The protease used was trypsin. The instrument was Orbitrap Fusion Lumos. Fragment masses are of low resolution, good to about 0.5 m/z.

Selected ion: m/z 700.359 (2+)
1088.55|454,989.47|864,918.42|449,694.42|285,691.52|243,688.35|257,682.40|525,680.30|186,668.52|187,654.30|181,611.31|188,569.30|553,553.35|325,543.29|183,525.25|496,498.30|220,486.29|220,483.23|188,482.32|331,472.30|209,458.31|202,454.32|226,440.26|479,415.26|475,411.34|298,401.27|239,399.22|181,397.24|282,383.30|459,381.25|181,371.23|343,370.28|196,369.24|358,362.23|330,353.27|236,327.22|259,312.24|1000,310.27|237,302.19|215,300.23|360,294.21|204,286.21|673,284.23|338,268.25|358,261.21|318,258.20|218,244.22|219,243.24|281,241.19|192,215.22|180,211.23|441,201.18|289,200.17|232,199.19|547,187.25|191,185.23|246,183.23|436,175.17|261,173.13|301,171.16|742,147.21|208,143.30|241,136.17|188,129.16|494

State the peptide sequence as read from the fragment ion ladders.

At charge 2+, a precursor m/z of 700.359 gives a neutral mass of 1398.703 Da.

We read the y series from the C-terminus, starting from water plus a proton (19.018):
y1 147.21: +128.19 = K/Q
y2 261.21: +114.00 = N
y3 362.23: +101.02 = T
y4 525.25: +163.02 = Y
y5 688.35: +163.10 = Y
y7 918.42: +230.07 = perhaps D + D, or E + T, or M + V (order unknown)
y8 989.47: +71.05 = A
y9 1088.55: +99.08 = V
Last y ion to MH+: 311.16 = an open gap

Reading from the N-terminal end, the b series starts at a proton (1.007):
b2 199.19: +198.18 = perhaps P + T, or V + V (order unknown)
b3 312.24: +113.05 = L/I
b4 411.34: +99.10 = V
b5 482.32: +70.98 = A

These singly charged ions give only part of the sequence: [198.18]LVA[230.07]YYTN(K/Q). Read L as L or I.

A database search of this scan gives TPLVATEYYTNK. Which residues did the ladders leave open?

198.18 = TP (calculated 198.100)
230.07 = TE (calculated 230.090)
Whole peptide: calculated 1398.703 Da, measured 1398.703.

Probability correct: 99%
Identified fragments:
129.16	y1-H2O
136.17	Imm-Y
147.21	y1
171.16	a2
199.19	b2
243.24	y2-H2O
261.21	y2
284.23	a3
294.21	b3-H2O
312.24	b3
362.23	y3
383.30	a4
411.34	b4
454.32	a5
482.32	b5
525.25	y4
688.35	y5
691.52	precursor-H2O 2+
694.42	b7-H2O
918.42	y7
989.47	y8
1088.55	y9